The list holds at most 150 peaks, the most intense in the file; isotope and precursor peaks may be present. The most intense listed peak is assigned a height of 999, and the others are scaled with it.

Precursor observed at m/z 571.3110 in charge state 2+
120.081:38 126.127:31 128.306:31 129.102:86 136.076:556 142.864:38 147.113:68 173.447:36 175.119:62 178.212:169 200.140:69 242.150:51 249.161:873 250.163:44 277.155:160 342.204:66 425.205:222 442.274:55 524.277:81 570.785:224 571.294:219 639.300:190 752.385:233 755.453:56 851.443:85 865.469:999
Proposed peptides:
1) YILLN(deam)VYDK, 99%
Formula: C55H84N10O16 | Theoretical neutral mass: 1140.6067 Da | Precursor mass error: +0.7 ppm | Intensity explained: 75% | Measured neutral mass: 1140.607 Da | Residues whose order the peaks leave open: Y1-I2, Y7-D8
Labelled peaks: y1 147.11; y3 425.21; y4 524.28; y5 639.30; y6 752.39; y7 865.47; b2 277.16; y1-H2O 129.10; a2 249.16; int. LLN(deam) 342.20; imm(Y) 136.08; a2 isotope 250.16

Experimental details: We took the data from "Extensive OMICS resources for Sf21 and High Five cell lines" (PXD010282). Species in the dataset: Spodoptera frugiperda and Trichoplusia ni. The enzyme used for digestion was trypsin. Processing: isotope clusters collapsed and converted to charge 1; other peaks left as measured.